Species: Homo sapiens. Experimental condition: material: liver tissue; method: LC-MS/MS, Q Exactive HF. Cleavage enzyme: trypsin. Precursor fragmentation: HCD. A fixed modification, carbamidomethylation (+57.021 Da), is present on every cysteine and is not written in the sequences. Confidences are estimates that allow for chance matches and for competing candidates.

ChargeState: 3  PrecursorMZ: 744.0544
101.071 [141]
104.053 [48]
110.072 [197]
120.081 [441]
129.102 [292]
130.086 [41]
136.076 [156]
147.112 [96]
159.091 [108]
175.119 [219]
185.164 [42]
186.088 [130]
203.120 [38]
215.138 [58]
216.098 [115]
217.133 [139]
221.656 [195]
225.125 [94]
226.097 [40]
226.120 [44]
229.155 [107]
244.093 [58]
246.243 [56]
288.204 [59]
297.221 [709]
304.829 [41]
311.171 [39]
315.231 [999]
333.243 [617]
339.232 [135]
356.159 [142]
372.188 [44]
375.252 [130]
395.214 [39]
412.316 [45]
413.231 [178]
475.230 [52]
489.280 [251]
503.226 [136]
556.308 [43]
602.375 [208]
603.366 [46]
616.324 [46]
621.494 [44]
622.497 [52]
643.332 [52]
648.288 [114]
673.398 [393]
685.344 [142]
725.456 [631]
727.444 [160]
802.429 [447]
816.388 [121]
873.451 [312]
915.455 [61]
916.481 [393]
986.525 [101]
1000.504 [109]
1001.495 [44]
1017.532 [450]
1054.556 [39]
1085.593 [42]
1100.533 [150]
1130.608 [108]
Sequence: DKQALEMVGQITNEALSNIR (almost certain)
Mods: none; Formula: C93H160N28O33S; Precursor error: -0.4 ppm; Explained intensity: 30%; Protein: Bile salt export pump (ABCB11, O95342); Organism: Homo sapiens; Precursor neutral mass: 2229.141 Da
Explained peaks: 1017.532 = y9; 802.429 = y7; 673.398 = y6; 916.481 = y8; 489.280 = y4; 175.119 = y1; 1100.533 = b10; 685.344 = b6; 101.071 = Q immonium; 816.388 = b7; 1000.504 = y9-NH3; 1130.608 = y10; 915.455 = b8; 288.204 = y2; 104.053 = M immonium; 226.120 = b2-H2O; 372.188 = b3; 556.308 = b5